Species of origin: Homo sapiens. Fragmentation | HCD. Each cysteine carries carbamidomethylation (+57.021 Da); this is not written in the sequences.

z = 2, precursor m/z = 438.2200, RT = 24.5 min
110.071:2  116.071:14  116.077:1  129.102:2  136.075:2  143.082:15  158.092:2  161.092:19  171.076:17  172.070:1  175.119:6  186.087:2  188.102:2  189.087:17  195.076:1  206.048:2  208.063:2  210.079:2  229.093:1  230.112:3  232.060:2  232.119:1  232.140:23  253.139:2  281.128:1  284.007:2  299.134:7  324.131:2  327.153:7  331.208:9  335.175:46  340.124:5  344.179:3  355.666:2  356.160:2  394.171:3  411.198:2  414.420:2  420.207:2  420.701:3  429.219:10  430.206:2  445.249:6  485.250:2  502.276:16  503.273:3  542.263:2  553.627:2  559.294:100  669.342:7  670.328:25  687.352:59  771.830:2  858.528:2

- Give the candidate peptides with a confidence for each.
  STQGGNVGR
Chance of being right: 0.99

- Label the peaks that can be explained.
  158.09 [y1-NH3], 161.09 [a2], 171.08 [b2-H2O], 172.07 [internal-GN], 175.12 [y1], 186.09 [internal-QG], 189.09 [b2], 229.09 [internal-GGN], 230.11 [internal-TQ], 232.14 [y2], 299.13 [b3-H2O], 331.21 [y3], 344.18 [y7²⁺], 356.16 [b4-H2O], 429.22 [prec-H2O²⁺], 445.25 [y4], 485.25 [y5-NH3], 502.28 [y5], 542.26 [y6-NH3], 559.29 [y6], 670.33 [y7-NH3], 687.35 [y7]

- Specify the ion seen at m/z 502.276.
  m/z 502.276 is y5: the last 5 residues (GNVGR), charge 1+.

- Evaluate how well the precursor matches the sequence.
  The m/z calculates to 438.2201, so the error is -0.3 ppm.

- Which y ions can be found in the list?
  y1, y2, y3, y4, y5, y6 and y7.

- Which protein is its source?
  Asialoglycoprotein receptor 1 (ASGR1, P07306), residues 92 to 100.